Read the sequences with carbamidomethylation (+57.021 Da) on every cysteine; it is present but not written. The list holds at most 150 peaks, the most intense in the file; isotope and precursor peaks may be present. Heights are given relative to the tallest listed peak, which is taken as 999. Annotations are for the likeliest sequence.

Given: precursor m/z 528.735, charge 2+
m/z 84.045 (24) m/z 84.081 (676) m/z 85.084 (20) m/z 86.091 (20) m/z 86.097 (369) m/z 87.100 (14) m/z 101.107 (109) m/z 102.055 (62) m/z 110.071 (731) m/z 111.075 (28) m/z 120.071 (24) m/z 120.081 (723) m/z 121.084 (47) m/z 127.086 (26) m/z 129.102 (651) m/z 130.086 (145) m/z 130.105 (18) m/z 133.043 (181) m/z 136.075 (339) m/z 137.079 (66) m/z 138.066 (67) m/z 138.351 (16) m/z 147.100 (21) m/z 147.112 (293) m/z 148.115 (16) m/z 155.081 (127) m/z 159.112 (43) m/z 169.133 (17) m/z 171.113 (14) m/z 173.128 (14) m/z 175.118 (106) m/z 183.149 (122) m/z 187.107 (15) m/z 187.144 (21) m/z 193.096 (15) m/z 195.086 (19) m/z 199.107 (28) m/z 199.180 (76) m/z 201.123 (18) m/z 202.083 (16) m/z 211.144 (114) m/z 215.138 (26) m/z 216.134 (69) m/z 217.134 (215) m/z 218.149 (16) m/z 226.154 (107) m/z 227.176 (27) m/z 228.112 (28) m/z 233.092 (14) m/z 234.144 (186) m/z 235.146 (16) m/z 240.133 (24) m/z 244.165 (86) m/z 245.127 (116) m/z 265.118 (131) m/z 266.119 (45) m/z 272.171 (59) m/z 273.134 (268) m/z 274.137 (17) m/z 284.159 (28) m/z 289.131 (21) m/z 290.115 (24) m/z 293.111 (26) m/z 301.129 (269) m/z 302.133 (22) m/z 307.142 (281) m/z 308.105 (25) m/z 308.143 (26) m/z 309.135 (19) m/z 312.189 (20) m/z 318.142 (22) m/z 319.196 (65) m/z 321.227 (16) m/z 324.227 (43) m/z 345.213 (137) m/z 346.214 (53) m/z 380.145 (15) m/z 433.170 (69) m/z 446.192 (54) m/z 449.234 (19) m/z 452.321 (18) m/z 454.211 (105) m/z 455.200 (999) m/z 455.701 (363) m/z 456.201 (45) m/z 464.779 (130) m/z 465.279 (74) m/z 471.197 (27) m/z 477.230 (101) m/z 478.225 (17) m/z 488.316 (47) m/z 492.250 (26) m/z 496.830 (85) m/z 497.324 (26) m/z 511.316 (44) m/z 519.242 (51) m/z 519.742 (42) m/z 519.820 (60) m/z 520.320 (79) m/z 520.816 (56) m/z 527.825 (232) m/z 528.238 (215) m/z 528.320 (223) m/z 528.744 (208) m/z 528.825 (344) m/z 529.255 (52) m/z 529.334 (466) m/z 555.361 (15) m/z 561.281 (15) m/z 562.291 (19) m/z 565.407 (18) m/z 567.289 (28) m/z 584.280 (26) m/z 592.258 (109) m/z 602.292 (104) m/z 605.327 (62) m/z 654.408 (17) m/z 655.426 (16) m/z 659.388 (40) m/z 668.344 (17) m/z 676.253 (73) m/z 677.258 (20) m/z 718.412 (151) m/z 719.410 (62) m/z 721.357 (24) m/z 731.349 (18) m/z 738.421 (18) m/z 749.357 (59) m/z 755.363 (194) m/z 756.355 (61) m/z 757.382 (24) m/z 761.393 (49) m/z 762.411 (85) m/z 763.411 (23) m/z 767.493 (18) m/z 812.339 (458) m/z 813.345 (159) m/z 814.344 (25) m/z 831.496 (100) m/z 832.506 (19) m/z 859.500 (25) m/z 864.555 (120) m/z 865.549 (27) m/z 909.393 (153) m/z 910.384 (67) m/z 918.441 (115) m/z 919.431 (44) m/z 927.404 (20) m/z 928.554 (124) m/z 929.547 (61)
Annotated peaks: 147.112 (y1), 234.144 (y2), 477.230 (y4), 592.258 (y5), 812.339 (y7), 909.393 (y8), 455.200 (y8++), 245.127 (b2), 129.102 (y1-H2O), 130.086 (y1-NH3), 216.134 (y2-H2O), 446.192 (y8-H2O++), 217.134 (a2), 318.142 (PGY internal), 433.170 (PGYD internal), 676.253 (PGYDNE internal), 84.045 (immonium E-H2O), 84.081 (immonium K-NH3), 101.107 (immonium K), 102.055 (immonium E), 120.081 (immonium F), 136.075 (immonium Y), 85.084 (immonium K-NH3 isotope), 121.084 (immonium F isotope), 130.105 (y1-H2O isotope), 137.079 (immonium Y isotope), 148.115 (y1 isotope), 235.146 (y2 isotope), 455.701 (y8++ isotope), 456.201 (y8++ 2nd isotope), 677.258 (PGYDNE internal isotope), 813.345 (y7 isotope), 814.344 (y7 2nd isotope)
Top candidate: FPGYDNESK
ID confidence: 0.99
PTMs: none
Elemental formula: C47H65N11O17
Theoretical neutral mass: 1055.4560 Da
Backbone bonds with an ion: 6 of 8
Source protein: Large ribosomal subunit protein uL18 (A0A7M7GB40)
Position in protein: 180-188
Species: Nasonia vitripennis
Probably co-isolated: KPLILM(ox)TPK (2+), giving 226.154 (b2), 244.165 (y2), 345.213 (y3), 452.321 (b4), 492.250 (y4), 565.407 (b5), 605.327 (y5), 718.412 (y6), 831.496 (y7), 928.554 (y8)

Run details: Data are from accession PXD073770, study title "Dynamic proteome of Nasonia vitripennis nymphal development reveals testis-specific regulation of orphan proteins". The biological material was derived from Nasonia vitripennis. The digestion used trypsin. The mass spectrometer was Q Exactive HF.